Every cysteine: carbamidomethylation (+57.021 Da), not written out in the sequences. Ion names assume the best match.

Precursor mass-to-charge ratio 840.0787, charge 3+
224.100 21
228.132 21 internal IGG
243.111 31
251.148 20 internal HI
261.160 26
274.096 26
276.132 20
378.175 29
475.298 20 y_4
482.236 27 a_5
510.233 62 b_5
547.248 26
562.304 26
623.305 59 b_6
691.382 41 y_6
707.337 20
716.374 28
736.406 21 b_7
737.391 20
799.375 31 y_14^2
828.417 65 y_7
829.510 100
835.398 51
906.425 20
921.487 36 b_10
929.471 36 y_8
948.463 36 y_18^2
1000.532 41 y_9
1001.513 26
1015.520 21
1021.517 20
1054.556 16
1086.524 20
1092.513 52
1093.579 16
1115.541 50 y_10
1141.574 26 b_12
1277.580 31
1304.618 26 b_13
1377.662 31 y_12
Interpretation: DTGVHIIGGAGYYVDATHSEATRK
Confidence: very high
PTMs: none
Calculated monoisotopic mass: 2517.2248 Da
Error: -4.2 ppm
Intensity explained: 50%
Observed mass: 2517.214 Da
Stretches of unproven order: D1-H5, G8-A10, G11-Y12, S19-E20, A21-K24

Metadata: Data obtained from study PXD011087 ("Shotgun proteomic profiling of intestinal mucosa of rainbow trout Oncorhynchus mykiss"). The sample is from Oncorhynchus mykiss. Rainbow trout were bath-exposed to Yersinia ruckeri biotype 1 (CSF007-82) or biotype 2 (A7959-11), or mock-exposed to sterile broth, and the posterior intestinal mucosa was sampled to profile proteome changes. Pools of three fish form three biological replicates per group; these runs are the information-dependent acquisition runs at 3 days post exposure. Sample conditions: material: posterior intestinal mucosa; treatment: Yersinia ruckeri biotype 2 (A7959-11) bath exposure; time: 3 days post exposure; extract: FASP tryptic digest. Protein cleavage by trypsin. The mass spectrometer used for acquisition was TripleTOF 5600.